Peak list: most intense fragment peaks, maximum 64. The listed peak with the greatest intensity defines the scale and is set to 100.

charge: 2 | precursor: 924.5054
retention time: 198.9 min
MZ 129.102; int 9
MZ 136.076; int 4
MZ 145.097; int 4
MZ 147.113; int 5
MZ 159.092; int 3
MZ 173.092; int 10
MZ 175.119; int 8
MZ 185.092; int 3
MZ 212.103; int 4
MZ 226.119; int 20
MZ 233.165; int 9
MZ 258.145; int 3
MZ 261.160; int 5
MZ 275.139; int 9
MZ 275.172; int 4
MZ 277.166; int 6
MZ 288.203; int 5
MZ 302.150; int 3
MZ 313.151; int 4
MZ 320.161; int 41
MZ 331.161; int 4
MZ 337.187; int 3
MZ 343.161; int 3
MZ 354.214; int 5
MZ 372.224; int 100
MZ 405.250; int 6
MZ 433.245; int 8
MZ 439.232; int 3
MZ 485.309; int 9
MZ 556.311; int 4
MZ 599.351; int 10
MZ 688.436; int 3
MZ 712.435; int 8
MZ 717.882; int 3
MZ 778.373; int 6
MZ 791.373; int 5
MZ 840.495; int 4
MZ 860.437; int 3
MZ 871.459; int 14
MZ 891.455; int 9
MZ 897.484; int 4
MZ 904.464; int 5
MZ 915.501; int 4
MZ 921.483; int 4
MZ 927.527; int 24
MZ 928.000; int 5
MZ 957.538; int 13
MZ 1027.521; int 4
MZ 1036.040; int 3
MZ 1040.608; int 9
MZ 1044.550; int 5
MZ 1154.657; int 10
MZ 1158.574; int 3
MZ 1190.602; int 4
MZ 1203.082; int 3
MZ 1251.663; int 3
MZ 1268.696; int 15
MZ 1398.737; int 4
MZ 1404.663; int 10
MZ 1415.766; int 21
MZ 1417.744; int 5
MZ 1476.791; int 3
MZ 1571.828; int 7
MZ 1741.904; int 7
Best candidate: TAFIFNNLSQLNIPQK, 99%
PTMs: none | Explained intensity: 68% | Bond coverage: 14 of 15 | Protein: Not1, isoform H (Not1, A0A0B4LEZ3) | Precursor neutral mass: 1846.996 Da | Order not shown by the fragments: T1-A2
Identified fragments:
MZ 129.102; int 9; id y1-H2O
MZ 136.076; int 4; id none
MZ 145.097; int 4; id a2
MZ 147.113; int 5; id y1
MZ 159.092; int 3; id none
MZ 173.092; int 10; id b2
MZ 175.119; int 8; id none
MZ 185.092; int 3; id none
MZ 212.103; int 4; id none
MZ 226.119; int 20; id internal-PQ
MZ 233.165; int 9; id internal-FI-CO
MZ 258.145; int 3; id y2-NH3
MZ 261.160; int 5; id internal-FI
MZ 275.139; int 9; id none
MZ 275.172; int 4; id y2
MZ 277.166; int 6; id none
MZ 288.203; int 5; id none
MZ 302.150; int 3; id b3-H2O
MZ 313.151; int 4; id none
MZ 320.161; int 41; id b3
MZ 331.161; int 4; id none
MZ 337.187; int 3; id none
MZ 343.161; int 3; id none
MZ 354.214; int 5; id y3-H2O
MZ 372.224; int 100; id y3
MZ 405.250; int 6; id a4
MZ 433.245; int 8; id b4
MZ 439.232; int 3; id none
MZ 485.309; int 9; id y4
MZ 556.311; int 4; id none
MZ 599.351; int 10; id y5
MZ 688.436; int 3; id none
MZ 712.435; int 8; id y6
MZ 717.882; int 3; id none
MZ 778.373; int 6; id none
MZ 791.373; int 5; id b7-NH3
MZ 840.495; int 4; id y7
MZ 860.437; int 3; id none
MZ 871.459; int 14; id none
MZ 891.455; int 9; id none
MZ 897.484; int 4; id none
MZ 904.464; int 5; id b8-NH3
MZ 915.501; int 4; id precursor-H2O^2
MZ 921.483; int 4; id b8
MZ 927.527; int 24; id y8
MZ 928.000; int 5; id none
MZ 957.538; int 13; id none
MZ 1027.521; int 4; id none
MZ 1036.040; int 3; id none
MZ 1040.608; int 9; id y9
MZ 1044.550; int 5; id none
MZ 1154.657; int 10; id y10
MZ 1158.574; int 3; id none
MZ 1190.602; int 4; id none
MZ 1203.082; int 3; id none
MZ 1251.663; int 3; id y11-NH3
MZ 1268.696; int 15; id y11
MZ 1398.737; int 4; id y12-NH3
MZ 1404.663; int 10; id none
MZ 1415.766; int 21; id y12
MZ 1417.744; int 5; id none
MZ 1476.791; int 3; id b13
MZ 1571.828; int 7; id none
MZ 1741.904; int 7; id none

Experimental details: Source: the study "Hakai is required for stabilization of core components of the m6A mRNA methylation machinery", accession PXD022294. The sample is from Drosophila melanogaster. Experimental condition: strain: S2R+; material: cells; genotype: control knockdown (lacZ dsRNA). Proteins were subjected to digestion with trypsin. Instrument: Q Exactive Plus, HCD.